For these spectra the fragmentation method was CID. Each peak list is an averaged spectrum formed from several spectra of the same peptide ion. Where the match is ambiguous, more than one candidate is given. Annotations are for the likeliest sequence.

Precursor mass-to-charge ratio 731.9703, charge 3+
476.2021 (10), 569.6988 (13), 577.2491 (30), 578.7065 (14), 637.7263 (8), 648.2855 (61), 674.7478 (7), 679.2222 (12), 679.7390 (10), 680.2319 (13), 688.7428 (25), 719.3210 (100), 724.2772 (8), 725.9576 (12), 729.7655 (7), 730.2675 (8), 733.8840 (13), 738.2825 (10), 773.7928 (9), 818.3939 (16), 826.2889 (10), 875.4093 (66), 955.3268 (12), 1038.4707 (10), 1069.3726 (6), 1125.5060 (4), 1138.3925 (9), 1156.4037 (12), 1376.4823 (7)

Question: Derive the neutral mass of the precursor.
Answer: Mass (neutral) 2192.889 Da, computed as (m/z − 1.00728) × 3.

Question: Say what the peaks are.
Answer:
m/z 476.20: y4
m/z 577.25: y5 +T
m/z 648.29: y6 +A
m/z 719.32: y7 +A
m/z 818.39: y8 +V
m/z 875.41: y9 +G
m/z 1038.47: y10 +Y
m/z 1125.51: y11 +S
m/z 679.22: b5
m/z 826.29: b6 +F
m/z 955.33: b7 +E
m/z 1069.37: b8 +N
m/z 1156.40: b9 +S
m/z 578.71: b9²⁺
m/z 1376.48: b11 +YG
m/z 688.74: b11²⁺
m/z 738.28: b12²⁺ +V
m/z 773.79: b13²⁺ +A
m/z 1138.39: b9-H2O
m/z 569.70: b9-H2O²⁺
m/z 679.74: b11-H2O²⁺
m/z 680.23: b11-NH3²⁺
m/z 729.77: b12-NH3²⁺
m/z 725.96: precursor-H2O³⁺
m/z 730.27: b12-NH3²⁺ isotope

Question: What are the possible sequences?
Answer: YHSC[+57.0215]MFENSYGVAATDEGR - confident

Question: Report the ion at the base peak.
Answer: m/z 719.3210 is due to y7, that is, the last 7 residues (AATDEGR), charge 1+.

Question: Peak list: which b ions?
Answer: b5, b6, b7, b8, b9, b11, b12 and b13.